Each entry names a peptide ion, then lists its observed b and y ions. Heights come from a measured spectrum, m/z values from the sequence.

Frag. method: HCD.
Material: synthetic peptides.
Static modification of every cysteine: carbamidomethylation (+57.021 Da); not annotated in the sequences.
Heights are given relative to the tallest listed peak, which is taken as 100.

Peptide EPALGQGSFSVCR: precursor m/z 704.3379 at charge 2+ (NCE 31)
175.119	90	y1+
227.103	26	b2+
298.140	24	b3+
335.150	14	y2+
411.224	19	b4+
434.218	13	y3+
468.245	2	b5+
499.230	7	y9++
521.250	7	y4+
596.304	13	b6+
639.817	12	y12++
668.318	19	y5+
755.350	19	y6+
812.372	77	y7+
940.431	34	y8+
997.452	100	y9+
1110.536	25	y10+
1181.573	18	y11+
1233.557	2	b12+
1278.626	1	y12+

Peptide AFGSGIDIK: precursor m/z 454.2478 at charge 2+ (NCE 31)
147.113	28	y1+
219.113	22	b2+
260.197	29	y2+
276.134	5	b3+
316.684	1	y6++
375.224	8	y3+
418.729	5	y8++
420.188	1	b5+
488.308	2	y4+
545.329	9	y5+
632.361	16	y6+
648.299	1	b7+
689.383	100	y7+
761.383	1	b8+
836.451	7	y8+

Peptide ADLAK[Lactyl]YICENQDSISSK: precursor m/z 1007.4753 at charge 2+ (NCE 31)
147.113	32	y1+
187.071	4	b2+
234.145	27	y2+
300.155	94	b3+
321.177	100	y3+
371.193	45	b4+
434.261	25	y4+
568.768	1	b9++
571.309	58	b5+
689.819	3	b11++
734.372	34	b6+
847.456	12	b7+
971.957	1	y16++
1007.464	20	y9+
1007.487	1	b8+
1378.631	3	b11+

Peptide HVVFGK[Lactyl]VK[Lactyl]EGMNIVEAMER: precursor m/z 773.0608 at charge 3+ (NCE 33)
175.119	100	y1+
237.135	28	b2+
304.162	16	y2+
318.145	12	y5++
336.203	19	b3+
483.271	18	b4+
506.239	40	y4+
613.332	10	b10++
635.282	48	y5+
734.350	85	y6+
740.409	40	b6+
792.416	19	b13++
839.477	49	b7+
847.434	22	y7+
961.477	33	y8+
1039.594	12	b8+
1092.518	16	y9+
1149.539	23	y10+
1225.658	17	b10+
1278.582	28	y11+

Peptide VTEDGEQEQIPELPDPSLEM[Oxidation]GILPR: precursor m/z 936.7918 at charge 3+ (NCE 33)
175.119	38	y1+
201.123	27	b2+
272.172	53	y2+
330.166	10	b3+
385.256	55	y3+
555.361	61	y5+
631.257	13	b6+
759.316	31	b7+
888.358	41	b8+
1016.417	87	b9+
1129.501	100	b10+

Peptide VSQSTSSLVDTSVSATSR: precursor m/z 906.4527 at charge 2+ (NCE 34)
175.119	25	y1+
187.108	10	b2+
402.198	10	b4+
521.268	21	y5+
620.336	10	y6+
707.368	23	y7+
808.416	56	y8+
923.443	98	y9+
1022.511	100	y10+
1135.595	38	y11+
1222.627	54	y12+
1309.659	75	y13+
1410.707	36	y14+
1497.739	37	y15+

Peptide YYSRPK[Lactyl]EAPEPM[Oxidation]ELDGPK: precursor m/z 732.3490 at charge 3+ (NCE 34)
147.113	29	y1+
244.166	28	y2+
301.187	51	y3+
327.134	10	b2+
416.214	14	y4+
434.222	8	b6++
451.718	100	y8++
498.743	11	b7++
529.298	13	y5+
534.261	19	b8++
564.766	9	y10++
570.267	16	b4+
582.788	11	b9++
658.341	15	y6+
805.376	10	y7+
867.436	12	b6+
891.441	15	y15++
902.429	98	y8+
934.957	26	y16++
996.479	65	b7+
1067.516	90	b8+
1128.524	24	y10+
1293.611	42	b10+

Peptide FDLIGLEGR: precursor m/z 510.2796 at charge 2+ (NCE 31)
232.140	16	y2+
263.103	45	b2+
361.183	5	y3+
376.187	24	b3+
436.745	1	y8++
474.267	9	y4+
531.289	100	y5+
546.292	1	b5+
644.373	55	y6+
757.457	22	y7+
872.484	12	y8+

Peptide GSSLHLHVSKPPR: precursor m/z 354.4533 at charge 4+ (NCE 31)
145.061	4	b2+
175.119	100	y1+
185.116	4	y3++
232.093	1	b3+
272.172	2	y2+
274.164	3	y7+++
292.679	2	y5++
298.164	3	b6++
342.214	2	y6++
345.177	3	b4+
357.545	6	y9+++
366.693	1	b7++
369.224	7	y3+
395.240	2	y10+++
410.743	3	y7++
424.251	4	y11+++
453.261	1	y12+++
467.285	1	y8++
482.236	1	b5+
497.319	1	y4+
535.815	1	y9++
584.352	5	y5+
592.357	1	y10++
683.420	2	y6+
820.479	1	y7+
933.563	1	y8+

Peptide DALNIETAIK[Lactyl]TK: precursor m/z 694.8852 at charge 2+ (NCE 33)
147.113	8	y1+
187.071	65	b2+
248.160	18	y2+
300.155	45	b3+
367.226	1	y6++
414.198	41	b4+
448.277	74	y3+
527.282	14	b5+
561.361	29	y4+
632.398	24	y5+
733.445	62	y6+
862.488	100	y7+
975.572	46	y8+
1089.615	47	y9+
1202.699	3	y10+

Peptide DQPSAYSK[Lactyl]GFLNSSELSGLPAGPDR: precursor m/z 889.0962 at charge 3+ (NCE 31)
175.119	23	y1+
244.093	37	b2+
290.146	2	y2+
306.659	3	y6++
341.146	1	b3+
387.199	18	y3+
435.227	3	y9++
444.220	19	y4+
499.215	6	b5+
515.257	4	y5+
556.291	1	y11++
612.310	100	y6+
662.278	5	b6+
700.344	4	y14++
725.394	2	y7+
734.341	1	b13++
749.310	1	b7+
782.416	25	y8+
869.448	21	y9+
982.532	17	y10+
1002.505	3	y19++
1006.448	1	b9+
1111.574	7	y11+
1119.556	3	y21++
1285.638	3	y13+
1683.750	1	b15+
1716.855	1	y17+

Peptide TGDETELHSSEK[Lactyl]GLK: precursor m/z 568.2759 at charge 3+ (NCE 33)
147.113	46	y1+
159.076	59	b2+
260.197	10	y2+
274.103	29	b3+
317.218	17	y3+
403.146	12	b4+
479.254	31	y8++
517.334	17	y4+
535.796	28	y9++
600.317	14	y10++
646.377	6	y5+
650.841	37	y11++
715.362	39	y12++
733.409	20	y6+
772.876	50	y13++
801.386	94	y14++
820.441	100	y7+
957.500	80	y8+
1070.584	31	y9+
1199.627	10	y10+
1300.674	7	y11+

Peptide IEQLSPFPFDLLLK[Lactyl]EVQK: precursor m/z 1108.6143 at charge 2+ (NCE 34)
147.113	9	y1+
243.134	43	b2+
275.171	9	y2+
371.193	100	b3+
374.240	12	y3+
484.277	15	b4+
503.282	20	y4+
571.309	10	b5+
701.403	8	y11++
703.398	35	y5+
774.937	3	y12++
815.430	2	b7+
816.483	33	y6+
929.567	19	y7+
1042.651	18	y8+
1157.678	12	y9+
1304.746	6	y10+
1401.799	53	y11+
1548.867	6	y12+
1645.920	45	y13+
1732.952	14	y14+
1846.036	2	y15+